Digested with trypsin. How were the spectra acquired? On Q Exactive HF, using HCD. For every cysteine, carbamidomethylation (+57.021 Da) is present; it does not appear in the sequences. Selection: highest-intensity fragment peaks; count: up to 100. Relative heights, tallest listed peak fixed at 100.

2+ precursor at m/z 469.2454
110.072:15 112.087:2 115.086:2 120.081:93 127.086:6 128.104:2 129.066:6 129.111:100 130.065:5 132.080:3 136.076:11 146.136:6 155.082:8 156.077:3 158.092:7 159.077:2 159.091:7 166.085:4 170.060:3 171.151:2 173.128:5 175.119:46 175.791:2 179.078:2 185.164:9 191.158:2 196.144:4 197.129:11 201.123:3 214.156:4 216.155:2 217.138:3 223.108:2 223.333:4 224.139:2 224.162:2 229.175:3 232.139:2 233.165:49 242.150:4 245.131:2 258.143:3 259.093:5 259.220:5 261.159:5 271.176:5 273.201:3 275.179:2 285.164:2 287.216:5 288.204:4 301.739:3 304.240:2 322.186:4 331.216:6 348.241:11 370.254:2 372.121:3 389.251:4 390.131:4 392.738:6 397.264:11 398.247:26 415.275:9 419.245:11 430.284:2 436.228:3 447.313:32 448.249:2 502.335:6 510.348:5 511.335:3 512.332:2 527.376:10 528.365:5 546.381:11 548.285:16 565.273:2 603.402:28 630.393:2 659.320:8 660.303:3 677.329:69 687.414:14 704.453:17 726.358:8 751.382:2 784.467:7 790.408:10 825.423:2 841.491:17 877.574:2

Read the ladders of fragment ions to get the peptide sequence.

Precursor: m/z 469.2454; charge: 2+; neutral mass: 936.476 Da.

The y-ion series, read from the C-terminus, with a start of 19.018 (water plus a proton):
y1 175.119: +156.101 = R
y2 288.204: +113.085 = L/I
y3 419.245: +131.041 = M
y4 548.285: +129.040 = E
y5 677.329: +129.044 = E
y6 790.408: +113.079 = L/I
From the end of the y ladder to the whole peptide (MH+): 147.08 = F

The spectrum matches FIEEMIR, whose calculated mass is 936.474 Da. The ladders do not distinguish L from I.

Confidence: very high, 99%
Marked peaks: 175.119 y1+, 288.204 y2+, 419.245 y3+, 548.285 y4+, 677.329 y5+, 790.408 y6+, 261.159 b2+, 158.092 y1-NH3+, 271.176 y2-NH3+, 659.320 y5-H2O+, 660.303 y5-NH3+, 233.165 a2+, 372.121 EEM-H2O internal, 390.131 EEM internal, 112.087 Imm-R-NH3, 120.081 Imm-F